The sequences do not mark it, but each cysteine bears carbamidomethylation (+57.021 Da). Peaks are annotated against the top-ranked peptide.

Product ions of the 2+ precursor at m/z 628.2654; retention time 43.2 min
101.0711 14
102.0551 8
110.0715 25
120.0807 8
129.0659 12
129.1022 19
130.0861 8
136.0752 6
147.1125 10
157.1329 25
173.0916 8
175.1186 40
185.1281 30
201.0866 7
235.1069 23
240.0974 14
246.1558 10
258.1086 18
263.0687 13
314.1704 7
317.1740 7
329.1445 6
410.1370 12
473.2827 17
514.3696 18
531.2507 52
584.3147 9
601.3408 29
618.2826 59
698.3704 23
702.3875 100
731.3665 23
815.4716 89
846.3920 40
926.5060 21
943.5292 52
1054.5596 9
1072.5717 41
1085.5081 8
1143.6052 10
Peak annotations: {"y1": 175.12, "y5": 531.25, "y6": 618.28, "y7": 731.37, "y8": 846.39, "b3": 410.14, "a2": 235.11, "internal-SPSG": 329.14, "immonium F": 120.08}
Putative peptide: DFM(ox)DLSPSGDR (prob. 0.99)
Molecular formula: C51H78N14O21S
Mass error: -1.9 ppm
Intensity explained: 28%
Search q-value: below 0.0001
Observed mass: 1254.516 Da
Stretches of unproven order: D1-M3, P7-D10
Likely co-fragmented peptide: LAEQLTQNLAR [z=2] - b2 185.13, y2 246.16, b3 314.17, y4 473.28, y5 601.34, y6 702.39, y7 815.47, y8 943.53, y9 1072.57, y10 1143.61

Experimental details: organism=Schistosoma mansoni. Dissected worm fragments were sonicated, denatured with RapiGest, reduced, alkylated and trypsin-digested; 700 ng of peptides per run were separated over a 90 min gradient on a Q Exactive HF in positive mode with Top16 DDA. The sample: material: esophageal fragment of adult worm; time: adult, 45 days after mouse infection. Protein digestion was performed with trypsin. Spectrometer: Q Exactive HF.